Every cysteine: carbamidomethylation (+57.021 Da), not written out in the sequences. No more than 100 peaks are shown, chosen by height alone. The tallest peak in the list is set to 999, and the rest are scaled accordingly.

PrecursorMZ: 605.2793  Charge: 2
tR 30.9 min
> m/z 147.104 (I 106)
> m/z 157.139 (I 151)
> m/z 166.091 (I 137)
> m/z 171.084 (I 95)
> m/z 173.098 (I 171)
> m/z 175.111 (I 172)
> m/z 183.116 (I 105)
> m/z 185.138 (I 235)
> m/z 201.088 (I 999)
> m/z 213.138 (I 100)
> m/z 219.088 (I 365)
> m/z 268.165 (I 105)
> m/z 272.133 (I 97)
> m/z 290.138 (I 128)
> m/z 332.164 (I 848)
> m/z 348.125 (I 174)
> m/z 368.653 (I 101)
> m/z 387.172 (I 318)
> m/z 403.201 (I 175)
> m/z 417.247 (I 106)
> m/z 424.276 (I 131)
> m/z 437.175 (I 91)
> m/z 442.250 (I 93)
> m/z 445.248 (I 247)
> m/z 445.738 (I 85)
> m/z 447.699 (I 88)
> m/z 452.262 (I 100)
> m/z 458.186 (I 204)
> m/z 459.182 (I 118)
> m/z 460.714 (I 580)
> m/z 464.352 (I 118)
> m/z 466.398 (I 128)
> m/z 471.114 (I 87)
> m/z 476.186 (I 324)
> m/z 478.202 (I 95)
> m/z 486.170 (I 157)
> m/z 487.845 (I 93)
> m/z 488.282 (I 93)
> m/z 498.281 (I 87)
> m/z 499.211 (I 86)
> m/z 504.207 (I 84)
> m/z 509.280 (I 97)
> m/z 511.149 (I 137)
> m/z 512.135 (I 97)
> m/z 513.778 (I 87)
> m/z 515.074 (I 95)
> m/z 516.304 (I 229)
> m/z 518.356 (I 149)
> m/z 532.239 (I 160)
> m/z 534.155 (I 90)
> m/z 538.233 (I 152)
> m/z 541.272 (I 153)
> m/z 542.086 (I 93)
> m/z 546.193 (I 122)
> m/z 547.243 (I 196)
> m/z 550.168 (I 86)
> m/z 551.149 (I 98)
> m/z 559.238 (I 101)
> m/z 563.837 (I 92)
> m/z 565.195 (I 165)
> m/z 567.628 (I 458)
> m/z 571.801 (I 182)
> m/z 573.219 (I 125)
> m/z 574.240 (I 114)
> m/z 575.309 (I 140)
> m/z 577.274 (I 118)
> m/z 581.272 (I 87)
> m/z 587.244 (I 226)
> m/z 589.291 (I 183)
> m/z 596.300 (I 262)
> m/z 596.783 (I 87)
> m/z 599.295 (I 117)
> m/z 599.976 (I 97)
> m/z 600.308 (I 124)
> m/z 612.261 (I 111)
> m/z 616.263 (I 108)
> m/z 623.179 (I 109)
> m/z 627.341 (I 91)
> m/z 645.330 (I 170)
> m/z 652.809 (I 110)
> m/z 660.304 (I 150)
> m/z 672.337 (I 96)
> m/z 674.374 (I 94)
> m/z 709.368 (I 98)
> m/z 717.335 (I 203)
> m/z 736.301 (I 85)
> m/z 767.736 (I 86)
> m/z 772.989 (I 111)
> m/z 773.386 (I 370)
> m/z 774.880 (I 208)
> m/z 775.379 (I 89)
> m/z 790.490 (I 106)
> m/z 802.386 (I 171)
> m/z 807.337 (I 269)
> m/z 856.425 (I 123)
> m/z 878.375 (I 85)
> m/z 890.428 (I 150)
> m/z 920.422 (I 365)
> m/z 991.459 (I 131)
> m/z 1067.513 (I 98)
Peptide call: IAM[+15.9949]IAEQM[+15.9949]AEA [very high]
Modified residues: oxidation on M3 and oxidation on M8
Formula: C49H84N12O19S2
Mass error: +1.9 ppm
Stretches of unproven order: I1-M3, A5-E6, E10-A11
Fragment annotation: 201.088 is y2-H2O | 332.164 is b3 | 773.386 is b7 | 920.422 is b8 | 445.248 is b4 | 403.201 is int AM[+15.9949]IA | 348.125 is int M[+15.9949]AE | 645.330 is b6 | 991.459 is b9 | 290.138 is y3 | 856.425 is b8-CH4SO | 268.165 is b3-CH4SO | 437.175 is y4

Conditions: Species sampled: Toxoplasma gondii ME49. Experimental condition: extract: streptavidin enrichment of biotinylated proteins, in-gel tryptic digest. Enzyme: trypsin.